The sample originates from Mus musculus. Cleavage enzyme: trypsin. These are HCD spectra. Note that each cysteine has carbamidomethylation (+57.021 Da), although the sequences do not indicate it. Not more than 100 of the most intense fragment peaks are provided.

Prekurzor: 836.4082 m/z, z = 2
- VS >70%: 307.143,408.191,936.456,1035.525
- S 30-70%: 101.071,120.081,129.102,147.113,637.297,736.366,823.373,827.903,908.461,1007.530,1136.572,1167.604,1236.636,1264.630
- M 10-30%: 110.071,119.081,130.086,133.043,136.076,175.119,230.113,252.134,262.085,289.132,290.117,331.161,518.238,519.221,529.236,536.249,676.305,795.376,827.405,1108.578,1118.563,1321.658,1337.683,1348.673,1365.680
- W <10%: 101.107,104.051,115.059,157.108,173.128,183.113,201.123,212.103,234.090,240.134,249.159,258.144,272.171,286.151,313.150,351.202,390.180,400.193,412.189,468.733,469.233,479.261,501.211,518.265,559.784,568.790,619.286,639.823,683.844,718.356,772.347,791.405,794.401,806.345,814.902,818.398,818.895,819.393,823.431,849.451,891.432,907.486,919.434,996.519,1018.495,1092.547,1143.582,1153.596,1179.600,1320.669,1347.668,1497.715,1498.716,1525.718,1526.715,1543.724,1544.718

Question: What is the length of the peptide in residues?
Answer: Its length is 13 residues.

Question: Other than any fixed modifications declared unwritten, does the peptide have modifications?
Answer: Nope.

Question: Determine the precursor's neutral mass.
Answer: 1670.802 Da = 2 × (m/z − 1.00728).

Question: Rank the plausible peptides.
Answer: RENEFFIVTQTCK 0.99

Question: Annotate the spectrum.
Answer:
mz,ion
101.071,imm Q
101.107,imm K
120.081,imm F
129.102,y1-H2O
130.086,y1-NH3
133.043,imm C(cam)
147.113,y1
173.128,internal-VT-CO
183.113,internal-VT-H2O
201.123,internal-VT
212.103,internal-TQ-H2O
230.113,internal-TQ
234.090,internal-TC-CO
262.085,internal-TC
286.151,b2
289.132,y2-H2O
290.117,y2-NH3
307.143,y2
313.150,internal-TQT-H2O
331.161,internal-TQT
390.180,y3-H2O
400.193,b3
408.191,y3
412.189,b6^2+
468.733,b7^2+
469.233,b7^2+ isotope
518.238,y4-H2O
518.265,b8^2+
519.221,y4-NH3
529.236,b4
536.249,y4
559.784,b9-H2O^2+
568.790,b9^2+
619.286,y5-H2O
637.297,y5
676.305,b5
718.356,y6-H2O
736.366,y6
795.376,a6
806.345,b6-NH3
823.373,b6
827.405,precursor-H2O^2+
827.903,precursor-NH3^2+
849.451,y7
908.461,a7
919.434,b7-NH3
936.456,b7
996.519,y8
1007.530,a8
1018.495,b8-NH3
1035.525,b8
1108.578,a9
1118.563,b9-H2O
1136.572,b9
1143.582,y9
1236.636,a10
1264.630,b10
1337.683,a11
1347.668,b11-H2O
1348.673,b11-H2O isotope
1365.680,b11
1497.715,y12-H2O
1498.716,y12-H2O isotope
1525.718,b12
1526.715,b12 isotope

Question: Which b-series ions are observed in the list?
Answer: b2, b3, b4, b5, b6, b7, b8, b9, b10, b11 and b12.